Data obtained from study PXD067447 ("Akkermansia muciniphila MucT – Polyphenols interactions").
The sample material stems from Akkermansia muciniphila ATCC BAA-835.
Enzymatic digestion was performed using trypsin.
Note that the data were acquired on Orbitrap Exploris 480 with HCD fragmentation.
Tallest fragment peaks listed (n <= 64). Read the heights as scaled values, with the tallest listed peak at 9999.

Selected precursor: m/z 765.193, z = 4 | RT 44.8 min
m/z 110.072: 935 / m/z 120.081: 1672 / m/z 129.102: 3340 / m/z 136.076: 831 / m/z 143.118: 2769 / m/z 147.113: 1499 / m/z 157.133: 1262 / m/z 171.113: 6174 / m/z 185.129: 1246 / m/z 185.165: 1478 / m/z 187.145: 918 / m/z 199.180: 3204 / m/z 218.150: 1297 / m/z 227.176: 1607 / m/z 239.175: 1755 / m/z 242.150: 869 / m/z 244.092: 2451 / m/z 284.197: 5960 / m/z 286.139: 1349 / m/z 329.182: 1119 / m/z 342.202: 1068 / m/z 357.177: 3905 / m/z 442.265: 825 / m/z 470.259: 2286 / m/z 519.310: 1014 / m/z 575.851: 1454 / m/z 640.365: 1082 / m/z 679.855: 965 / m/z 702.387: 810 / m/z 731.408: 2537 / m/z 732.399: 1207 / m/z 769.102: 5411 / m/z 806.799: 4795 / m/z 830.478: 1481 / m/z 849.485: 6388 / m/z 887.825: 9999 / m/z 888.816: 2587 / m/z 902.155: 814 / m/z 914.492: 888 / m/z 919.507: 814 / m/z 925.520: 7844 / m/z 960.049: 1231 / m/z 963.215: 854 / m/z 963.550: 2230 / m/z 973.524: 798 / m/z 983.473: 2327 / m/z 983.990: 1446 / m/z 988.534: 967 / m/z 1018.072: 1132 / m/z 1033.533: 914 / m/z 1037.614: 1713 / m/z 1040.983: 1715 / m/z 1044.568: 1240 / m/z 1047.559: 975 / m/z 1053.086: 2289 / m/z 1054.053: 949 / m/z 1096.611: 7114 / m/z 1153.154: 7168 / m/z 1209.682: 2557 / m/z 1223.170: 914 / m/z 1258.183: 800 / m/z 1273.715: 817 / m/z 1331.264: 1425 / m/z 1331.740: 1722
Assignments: 887.825 is y25+++, 925.520 is y26+++, 1153.154 is y21++, 1096.611 is y20++, 849.485 is y24+++, 171.113 is b2, 284.197 is b3, 769.102 is y21+++, 806.799 is y22+++, 357.177 is int(DQL), 129.102 is y1-H2O, 199.180 is int(IL-CO), 143.118 is a2, 1209.682 is y22++, 731.408 is y20+++, 244.092 is int(DQ), 1053.086 is y19++, 470.259 is int(DQLL), 963.550 is y27+++ M+1, 1037.614 is y9, 227.176 is int(IL), 147.113 is y1, 830.478 is y23+++, 575.851 is y10++, 286.139 is int(LDG), 218.150 is y2, 157.133 is int(AI-CO), 185.129 is int(AI), 1044.568 is y19-NH3++, 960.049 is y17++, 640.365 is b7, 342.202 is int(ILD), 519.310 is y9++, 242.150 is int(QL), 963.215 is y27+++, 1273.715 is y24++, 702.387 is y19+++
Assignment: VAILDGAILSADEIRAIGELPPRDQLLAK
Reliability: 90%
Modifications: none
Theoretical neutral mass: 3056.7234 Da
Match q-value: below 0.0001
Protein match: Large ribosomal subunit protein uL10 (rplJ, B2UQY4)
Protein positions: 107-135
Precursor neutral mass: 3056.743 Da